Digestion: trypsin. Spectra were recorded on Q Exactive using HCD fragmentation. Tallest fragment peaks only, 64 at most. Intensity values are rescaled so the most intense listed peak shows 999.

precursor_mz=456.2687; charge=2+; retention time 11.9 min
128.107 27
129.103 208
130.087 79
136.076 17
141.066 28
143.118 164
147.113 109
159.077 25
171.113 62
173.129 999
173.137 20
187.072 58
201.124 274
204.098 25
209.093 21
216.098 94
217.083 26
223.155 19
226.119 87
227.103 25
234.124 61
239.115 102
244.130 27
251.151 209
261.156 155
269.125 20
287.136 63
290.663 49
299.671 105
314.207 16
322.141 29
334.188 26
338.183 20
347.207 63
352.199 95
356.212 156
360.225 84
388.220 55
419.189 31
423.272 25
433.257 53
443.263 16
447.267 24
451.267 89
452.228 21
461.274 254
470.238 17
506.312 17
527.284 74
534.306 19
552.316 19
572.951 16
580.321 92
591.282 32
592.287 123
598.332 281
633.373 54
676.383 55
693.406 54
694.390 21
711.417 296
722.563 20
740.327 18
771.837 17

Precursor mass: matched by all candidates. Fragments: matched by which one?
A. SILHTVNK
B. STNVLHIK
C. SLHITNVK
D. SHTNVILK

A, i.e. SILHTVNK. Looking at matched b and y ions, we get 12 for A, 1 for B, 9 for C and 1 for D.

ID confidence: firm
Marked peaks: 129.103 = y1-H2O, 130.087 = y1-NH3, 147.113 = y1, 173.129 = a2, 201.124 = b2, 223.155 = int LH-CO, 239.115 = int HT, 244.130 = y2-NH3, 251.151 = int LH, 261.156 = y2, 290.663 = y5-H2O++, 299.671 = y5++, 314.207 = b3, 334.188 = int LHT-H2O, 338.183 = int HTV, 347.207 = y6-H2O++, 352.199 = int LHT, 356.212 = y6++, 360.225 = y3, 423.272 = a4, 433.257 = b4-H2O, 443.263 = y4-H2O, 447.267 = parent-H2O++, 451.267 = b4, 452.228 = int HTVN, 461.274 = y4, 534.306 = b5-H2O, 552.316 = b5, 580.321 = y5-H2O, 598.332 = y5, 633.373 = b6-H2O, 693.406 = y6-H2O, 694.390 = y6-NH3, 711.417 = y6